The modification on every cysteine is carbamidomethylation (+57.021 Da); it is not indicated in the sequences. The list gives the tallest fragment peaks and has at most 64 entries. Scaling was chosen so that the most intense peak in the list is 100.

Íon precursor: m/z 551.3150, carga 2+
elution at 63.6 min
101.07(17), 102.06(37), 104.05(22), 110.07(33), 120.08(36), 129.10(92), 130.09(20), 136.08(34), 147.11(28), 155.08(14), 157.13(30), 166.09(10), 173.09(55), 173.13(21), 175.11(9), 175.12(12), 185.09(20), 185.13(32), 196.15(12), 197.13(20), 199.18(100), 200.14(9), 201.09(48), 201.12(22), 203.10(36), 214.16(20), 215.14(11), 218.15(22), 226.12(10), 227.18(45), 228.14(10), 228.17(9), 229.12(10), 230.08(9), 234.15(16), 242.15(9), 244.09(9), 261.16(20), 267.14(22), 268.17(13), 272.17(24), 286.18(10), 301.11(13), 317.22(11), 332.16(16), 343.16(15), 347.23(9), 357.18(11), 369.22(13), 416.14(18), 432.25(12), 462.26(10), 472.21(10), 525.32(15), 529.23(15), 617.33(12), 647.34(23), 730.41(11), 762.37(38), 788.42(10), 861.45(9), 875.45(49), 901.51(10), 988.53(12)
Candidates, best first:
* ILIDGQDISK (0.99)
Chemical formula: C48H84N12O17
Monoisotopic mass: 1100.6077 Da
Precursor mass error: +7.0 ppm
Share of listed intensity explained: 36%
Bonds covered: 8 of 9
Protein: Iron-sulfur clusters transporter ATM1, mitochondrial (ATM1, Q59R09)
Neutral mass: 1100.615 Da
Interpreted peaks:
Q immonium 101.07
y1-H2O 129.10
y1-NH3 130.09
y1 147.11
a2 199.18
b2 227.18
y2 234.15
internal DGQ 301.11
y3 347.23
internal QDI 357.18
internal DGQD 416.14
y4 462.26
y6 647.34
y7 762.37
y8 875.45
y9 988.53

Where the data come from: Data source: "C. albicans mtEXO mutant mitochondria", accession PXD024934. The origin of the sample is Candida albicans. Recorded for this sample: material: isolated mitochondria; extract: FASP trypsin digest. Protein digestion was performed with trypsin. MS2 spectra: HCD, acquired on LTQ Orbitrap Elite.